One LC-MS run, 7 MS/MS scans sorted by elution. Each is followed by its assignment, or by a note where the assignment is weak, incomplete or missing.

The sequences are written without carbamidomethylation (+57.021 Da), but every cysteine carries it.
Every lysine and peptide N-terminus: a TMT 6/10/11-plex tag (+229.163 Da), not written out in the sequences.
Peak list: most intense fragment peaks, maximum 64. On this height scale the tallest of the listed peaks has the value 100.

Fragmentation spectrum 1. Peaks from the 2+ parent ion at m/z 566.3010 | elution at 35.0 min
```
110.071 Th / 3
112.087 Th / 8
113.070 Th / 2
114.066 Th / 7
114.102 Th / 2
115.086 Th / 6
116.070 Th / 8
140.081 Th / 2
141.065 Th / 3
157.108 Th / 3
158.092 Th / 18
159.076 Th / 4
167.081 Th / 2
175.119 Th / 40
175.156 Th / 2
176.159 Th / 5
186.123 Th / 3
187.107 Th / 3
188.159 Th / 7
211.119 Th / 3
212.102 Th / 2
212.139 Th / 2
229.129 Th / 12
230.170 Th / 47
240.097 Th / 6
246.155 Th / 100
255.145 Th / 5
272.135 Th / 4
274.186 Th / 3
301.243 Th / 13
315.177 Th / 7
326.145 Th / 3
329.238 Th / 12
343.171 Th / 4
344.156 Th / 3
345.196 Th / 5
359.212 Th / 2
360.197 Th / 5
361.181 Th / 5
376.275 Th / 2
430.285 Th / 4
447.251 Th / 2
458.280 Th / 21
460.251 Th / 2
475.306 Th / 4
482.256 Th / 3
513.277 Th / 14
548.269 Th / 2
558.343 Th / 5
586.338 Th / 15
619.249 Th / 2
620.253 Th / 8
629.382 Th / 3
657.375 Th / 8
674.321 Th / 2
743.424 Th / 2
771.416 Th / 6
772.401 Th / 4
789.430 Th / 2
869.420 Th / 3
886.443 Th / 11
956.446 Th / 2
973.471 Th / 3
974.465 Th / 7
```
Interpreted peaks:
| m/z | ion |
|---|---|
| 246.155 | y2 |
| 230.170 | cleaved tag |
| 175.119 | y1 |
| 458.280 | b2 |
| 158.092 | y1-NH3 |
| 586.338 | b3 |
| 301.243 | a1 |
| 229.129 | y2-NH3 |
| 329.238 | b1 |
| 886.443 | b6 |
| 657.375 | b4 |
| 112.087 | R-NH3 immonium |
| 771.416 | b5 |
| 558.343 | a3 |
| 361.181 | y3 |
| 430.285 | a2 |
| 343.171 | y3-H2O |
| 344.156 | y3-NH3 |
| 869.420 | b6-NH3 |
| 629.382 | a4 |
| 157.108 | y1-H2O |
| 674.321 | y6 |
| 743.424 | a5 |
Top hit: VEQANN(deam)AR, probability 0.98
Precursor error: -0.7 ppm

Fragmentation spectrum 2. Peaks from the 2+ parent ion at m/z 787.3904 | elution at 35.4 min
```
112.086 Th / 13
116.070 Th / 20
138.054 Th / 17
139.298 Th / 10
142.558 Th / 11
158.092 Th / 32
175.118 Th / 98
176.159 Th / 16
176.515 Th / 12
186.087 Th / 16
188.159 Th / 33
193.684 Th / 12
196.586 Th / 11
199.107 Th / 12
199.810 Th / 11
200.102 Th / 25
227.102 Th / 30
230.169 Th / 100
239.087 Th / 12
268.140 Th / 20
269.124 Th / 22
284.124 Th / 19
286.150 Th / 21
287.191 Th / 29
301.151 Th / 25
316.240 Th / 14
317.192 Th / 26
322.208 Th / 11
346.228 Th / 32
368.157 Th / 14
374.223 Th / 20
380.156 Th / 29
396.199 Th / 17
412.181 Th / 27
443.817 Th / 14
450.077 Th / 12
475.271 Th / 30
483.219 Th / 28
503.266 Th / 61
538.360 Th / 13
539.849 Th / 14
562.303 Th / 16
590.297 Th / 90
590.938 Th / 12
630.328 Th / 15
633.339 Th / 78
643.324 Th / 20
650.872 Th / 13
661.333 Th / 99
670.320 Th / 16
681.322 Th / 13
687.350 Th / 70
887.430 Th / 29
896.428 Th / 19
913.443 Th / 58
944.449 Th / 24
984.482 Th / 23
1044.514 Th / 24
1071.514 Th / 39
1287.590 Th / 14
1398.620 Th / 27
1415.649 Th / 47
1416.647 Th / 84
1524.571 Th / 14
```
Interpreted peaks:
| m/z | ion |
|---|---|
| 230.169 | cleaved tag |
| 661.333 | b5 |
| 175.118 | y1 |
| 590.297 | b4 |
| 633.339 | a5 |
| 687.350 | y6 |
| 503.266 | b3 |
| 913.443 | y8 |
| 1071.514 | y10 |
| 158.092 | y1-NH3 |
| 346.228 | a2 |
| 227.102 | internal-PE |
| 475.271 | a3 |
| 887.430 | b7 |
| 287.191 | b1 |
| 483.219 | internal-PEGQA |
| 412.181 | internal-PEGQ |
| 200.102 | internal-QA |
| 944.449 | b8 |
| 984.482 | y9 |
| 286.150 | y2-NH3 |
| 643.324 | b5-H2O |
| 374.223 | b2 |
| 284.124 | internal-PEG |
| 670.320 | y6-NH3 |
| 186.087 | internal-GQ |
| 562.303 | a4 |
| 630.328 | y5 |
| 1287.590 | y12 |
| 112.086 | R-NH3 immonium |
| 199.107 | internal-PE-CO |
Top hit: GSESAPEGQAQQR, probability 0.99
Precursor error: -2.1 ppm; Specificity: one end was not made by the enzyme

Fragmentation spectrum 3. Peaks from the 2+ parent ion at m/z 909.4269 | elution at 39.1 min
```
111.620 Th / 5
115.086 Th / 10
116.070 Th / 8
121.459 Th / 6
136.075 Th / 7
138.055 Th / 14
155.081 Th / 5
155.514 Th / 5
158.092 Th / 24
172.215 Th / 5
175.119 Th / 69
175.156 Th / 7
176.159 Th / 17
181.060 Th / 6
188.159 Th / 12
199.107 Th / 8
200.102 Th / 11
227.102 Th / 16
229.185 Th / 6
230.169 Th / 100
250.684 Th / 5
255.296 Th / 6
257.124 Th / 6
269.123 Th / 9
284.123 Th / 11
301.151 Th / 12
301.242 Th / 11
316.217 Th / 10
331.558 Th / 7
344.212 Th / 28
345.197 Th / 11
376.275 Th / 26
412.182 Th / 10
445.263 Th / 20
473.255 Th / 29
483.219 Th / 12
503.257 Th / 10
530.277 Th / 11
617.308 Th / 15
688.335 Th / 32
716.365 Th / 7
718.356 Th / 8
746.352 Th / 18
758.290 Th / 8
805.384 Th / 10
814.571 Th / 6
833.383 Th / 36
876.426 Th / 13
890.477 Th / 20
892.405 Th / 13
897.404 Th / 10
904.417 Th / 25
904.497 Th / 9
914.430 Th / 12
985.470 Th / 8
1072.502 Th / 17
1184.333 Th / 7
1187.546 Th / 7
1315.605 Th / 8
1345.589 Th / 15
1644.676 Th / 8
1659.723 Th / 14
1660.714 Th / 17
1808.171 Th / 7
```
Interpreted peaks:
| m/z | ion |
|---|---|
| 230.169 | cleaved tag |
| 175.119 | y1 |
| 833.383 | b6 |
| 688.335 | y6 |
| 473.255 | b2 |
| 344.212 | b1 |
| 904.417 | b7 |
| 158.092 | y1-NH3 |
| 445.263 | a2 |
| 746.352 | b5 |
| 1072.502 | y10 |
| 227.102 | internal-PE |
| 617.308 | b4 |
| 1345.589 | y13 |
| 876.426 | a7 |
| 914.430 | y8 |
| 483.219 | internal-PEGQA |
| 284.123 | internal-PEG |
| 530.277 | b3 |
| 200.102 | internal-QA |
| 805.384 | a6 |
| 503.257 | y4 |
| 316.217 | a1 |
| 897.404 | y8-NH3 |
| 412.182 | internal-PEGQ |
| 199.107 | internal-PE-CO |
| 718.356 | a5 |
| 985.470 | y9 |
| 1315.605 | b11 |
| 1187.546 | b10 |
| 257.124 | internal-GQA |
Top hit: NEGSESAPEGQAQQ(deam)R, probability 0.70 or NEGSESAPEGQAQ(deam)QR, probability 0.25

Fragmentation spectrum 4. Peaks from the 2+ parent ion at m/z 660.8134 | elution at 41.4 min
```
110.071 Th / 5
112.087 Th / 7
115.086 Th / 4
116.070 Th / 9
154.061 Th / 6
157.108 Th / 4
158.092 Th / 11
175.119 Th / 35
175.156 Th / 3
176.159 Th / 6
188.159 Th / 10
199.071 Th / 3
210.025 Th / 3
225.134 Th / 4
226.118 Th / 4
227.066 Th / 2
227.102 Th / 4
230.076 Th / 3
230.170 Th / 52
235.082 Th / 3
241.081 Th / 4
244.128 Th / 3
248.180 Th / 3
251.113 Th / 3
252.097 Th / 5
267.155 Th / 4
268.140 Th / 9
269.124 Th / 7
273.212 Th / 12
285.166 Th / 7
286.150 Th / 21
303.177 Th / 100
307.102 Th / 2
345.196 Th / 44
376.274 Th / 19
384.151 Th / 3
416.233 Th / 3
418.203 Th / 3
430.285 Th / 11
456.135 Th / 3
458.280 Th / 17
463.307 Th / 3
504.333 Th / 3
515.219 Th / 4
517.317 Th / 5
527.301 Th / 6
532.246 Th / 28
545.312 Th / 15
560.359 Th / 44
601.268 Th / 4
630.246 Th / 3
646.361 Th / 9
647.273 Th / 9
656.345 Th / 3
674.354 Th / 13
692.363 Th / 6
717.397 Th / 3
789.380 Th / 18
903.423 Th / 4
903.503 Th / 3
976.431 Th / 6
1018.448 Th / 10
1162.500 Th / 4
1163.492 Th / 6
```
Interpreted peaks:
| m/z | ion |
|---|---|
| 303.177 | y2 |
| 230.170 | cleaved tag |
| 345.196 | b1 |
| 175.119 | y1 |
| 532.246 | y4 |
| 286.150 | y2-NH3 |
| 789.380 | b5 |
| 458.280 | b2 |
| 545.312 | b3 |
| 674.354 | b4 |
| 430.285 | a2 |
| 158.092 | y1-NH3 |
| 1018.448 | b7 |
| 647.273 | y5 |
| 646.361 | a4 |
| 112.087 | R-NH3 immonium |
| 285.166 | y2-H2O |
| 527.301 | b3-H2O |
| 976.431 | y8 |
| 517.317 | a3 |
| 515.219 | y4-NH3 |
| 903.423 | b6 |
| 157.108 | y1-H2O |
| 656.345 | b4-H2O |
| 630.246 | y5-NH3 |
| 230.076 | internal-N(deam)N |
| 418.203 | y3 |
Top hit: DLSEN(deam)NDQR, probability 0.99
Precursor error: -2.6 ppm

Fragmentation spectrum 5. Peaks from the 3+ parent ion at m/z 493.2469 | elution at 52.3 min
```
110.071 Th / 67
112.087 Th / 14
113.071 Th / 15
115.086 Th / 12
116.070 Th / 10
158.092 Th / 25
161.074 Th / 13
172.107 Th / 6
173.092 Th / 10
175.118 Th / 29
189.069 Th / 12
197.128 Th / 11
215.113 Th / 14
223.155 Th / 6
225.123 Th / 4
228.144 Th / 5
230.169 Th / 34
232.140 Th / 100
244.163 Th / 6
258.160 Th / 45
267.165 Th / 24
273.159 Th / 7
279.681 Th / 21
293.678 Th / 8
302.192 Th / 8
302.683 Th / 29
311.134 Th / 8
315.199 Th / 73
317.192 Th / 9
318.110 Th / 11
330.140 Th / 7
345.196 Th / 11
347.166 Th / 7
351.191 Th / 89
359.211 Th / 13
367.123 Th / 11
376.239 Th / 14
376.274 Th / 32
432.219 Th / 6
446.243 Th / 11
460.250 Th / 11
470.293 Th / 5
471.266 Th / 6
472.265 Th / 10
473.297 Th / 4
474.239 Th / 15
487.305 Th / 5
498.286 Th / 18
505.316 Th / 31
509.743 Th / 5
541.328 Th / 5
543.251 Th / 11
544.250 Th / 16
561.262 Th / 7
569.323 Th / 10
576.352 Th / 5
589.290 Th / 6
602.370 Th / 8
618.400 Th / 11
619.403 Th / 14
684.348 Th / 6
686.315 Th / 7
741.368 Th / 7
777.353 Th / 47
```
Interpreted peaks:
| m/z | ion |
|---|---|
| 232.140 | y2 |
| 351.191 | b4^2+ |
| 777.353 | y7 |
| 258.160 | b2^2+ |
| 230.169 | cleaved tag |
| 175.118 | y1 |
| 158.092 | y1-NH3 |
| 498.286 | b2-NH3 |
| 215.113 | y2-NH3 |
| 112.087 | R-NH3 immonium |
| 161.074 | internal-GM-CO |
| 359.211 | b1 |
| 189.069 | internal-GM |
| 318.110 | internal-GME |
| 460.250 | y4 |
| 569.323 | b3-NH3 |
| 293.678 | b3^2+ |
| 347.166 | y3 |
| 741.368 | b5-NH3 |
| 330.140 | y3-NH3 |
| 684.348 | b4-NH3 |
| 589.290 | y5 |
| 228.144 | internal-RA |
| 509.743 | b7^2+ |
Top hit: ERAN(deam)GMELDGR, probability 0.98
Precursor error: -0.3 ppm

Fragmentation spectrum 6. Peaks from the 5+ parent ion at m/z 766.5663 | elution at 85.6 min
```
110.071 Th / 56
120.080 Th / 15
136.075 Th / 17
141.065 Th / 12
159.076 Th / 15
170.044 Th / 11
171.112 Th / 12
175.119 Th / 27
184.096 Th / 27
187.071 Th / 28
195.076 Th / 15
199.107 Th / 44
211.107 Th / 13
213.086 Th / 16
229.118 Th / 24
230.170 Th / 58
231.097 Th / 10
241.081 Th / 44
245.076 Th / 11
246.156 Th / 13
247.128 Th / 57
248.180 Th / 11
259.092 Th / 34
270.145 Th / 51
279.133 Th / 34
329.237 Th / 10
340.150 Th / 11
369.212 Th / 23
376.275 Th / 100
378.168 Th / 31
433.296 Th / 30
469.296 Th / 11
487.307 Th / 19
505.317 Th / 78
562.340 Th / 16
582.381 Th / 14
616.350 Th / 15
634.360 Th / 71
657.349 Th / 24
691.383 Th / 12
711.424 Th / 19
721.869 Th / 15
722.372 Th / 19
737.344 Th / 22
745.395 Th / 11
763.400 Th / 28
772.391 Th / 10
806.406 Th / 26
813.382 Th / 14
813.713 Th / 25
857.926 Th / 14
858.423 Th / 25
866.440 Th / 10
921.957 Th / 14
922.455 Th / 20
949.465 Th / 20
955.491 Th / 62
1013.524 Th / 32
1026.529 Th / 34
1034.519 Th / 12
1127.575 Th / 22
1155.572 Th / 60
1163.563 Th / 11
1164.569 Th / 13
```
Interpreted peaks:
| m/z | ion |
|---|---|
| 376.275 | y1 |
| 505.317 | y2 |
| 634.360 | y3 |
| 230.170 | cleaved tag |
| 110.071 | H immonium |
| 763.400 | y4 |
| 858.423 | b13^2+ M+1 |
| 657.349 | b9^2+ |
| 949.465 | y6 |
| 922.455 | b14^2+ M+1 |
| 487.307 | y2-H2O |
| 722.372 | b10^2+ M+1 |
| 721.869 | b10^2+ |
| 616.350 | y3-H2O |
| 857.926 | b13^2+ |
| 921.957 | b14^2+ |
| 745.395 | y4-H2O |
| 329.237 | b1 |
| 772.391 | b11^2+ |
Top hit: VAQREEELEETGNQHNDVEIEEAGEEEEK via the M+1 peak, probability 0.45 or VAQREEELEETGNQHN(deam)DVEIEEAGEEEEK, probability 0.30 or VAQREEELEETGN(deam)QHNDVEIEEAGEEEEK, probability 0.05

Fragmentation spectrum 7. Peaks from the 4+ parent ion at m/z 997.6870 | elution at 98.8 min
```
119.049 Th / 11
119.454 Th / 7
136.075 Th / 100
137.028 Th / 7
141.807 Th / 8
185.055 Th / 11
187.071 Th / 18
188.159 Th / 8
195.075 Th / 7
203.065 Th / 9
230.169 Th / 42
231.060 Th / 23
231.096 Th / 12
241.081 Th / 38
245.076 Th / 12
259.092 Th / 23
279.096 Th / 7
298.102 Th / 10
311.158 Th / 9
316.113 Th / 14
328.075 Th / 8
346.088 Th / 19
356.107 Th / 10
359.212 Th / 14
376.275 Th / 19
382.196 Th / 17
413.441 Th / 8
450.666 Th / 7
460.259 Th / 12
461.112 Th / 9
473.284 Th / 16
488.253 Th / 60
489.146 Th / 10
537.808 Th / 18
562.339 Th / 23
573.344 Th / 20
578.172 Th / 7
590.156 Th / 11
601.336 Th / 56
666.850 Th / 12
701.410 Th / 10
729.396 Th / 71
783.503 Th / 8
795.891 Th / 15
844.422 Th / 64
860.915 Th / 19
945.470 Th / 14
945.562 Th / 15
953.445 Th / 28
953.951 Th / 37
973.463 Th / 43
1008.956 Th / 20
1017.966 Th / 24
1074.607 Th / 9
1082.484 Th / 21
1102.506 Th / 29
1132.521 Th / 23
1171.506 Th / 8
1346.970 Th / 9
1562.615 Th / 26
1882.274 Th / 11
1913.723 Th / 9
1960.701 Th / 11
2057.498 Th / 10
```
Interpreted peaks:
| m/z | ion |
|---|---|
| 136.075 | Y immonium |
| 844.422 | b5 |
| 973.463 | b6 |
| 230.169 | cleaved tag |
| 1017.966 | y16^2+ |
| 562.339 | y3 |
| 1082.484 | y17^2+ |
| 1008.956 | y16-H2O^2+ |
| 376.275 | y1 |
| 346.088 | internal-DDD |
| 537.808 | y8^2+ |
| 473.284 | y7^2+ |
| 945.562 | y7 |
| 795.891 | y12^2+ |
| 945.470 | a6 |
| 316.113 | internal-EEG |
| 359.212 | b1 |
| 666.850 | y10^2+ |
| 489.146 | internal-DEED |
| 701.410 | y4-NH3 |
| 298.102 | internal-EEG-H2O |
| 461.112 | internal-DDDD |
| 1074.607 | y8 |
Top hit: EIQDEEDDDDYVEEGEEEEEEEEGGLRGEK, probability 0.90
Precursor error: +2.8 ppm; Specificity: one end was not made by the enzyme

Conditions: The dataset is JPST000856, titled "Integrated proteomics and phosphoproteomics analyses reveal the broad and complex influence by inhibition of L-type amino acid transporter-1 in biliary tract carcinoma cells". The analysed material came from Homo sapiens. Conditions of this sample: strain: KKU-213; material: biliary tract cancer cells; extract: whole proteome. The peptides come from proteins digested with trypsin. Measured on Q Exactive.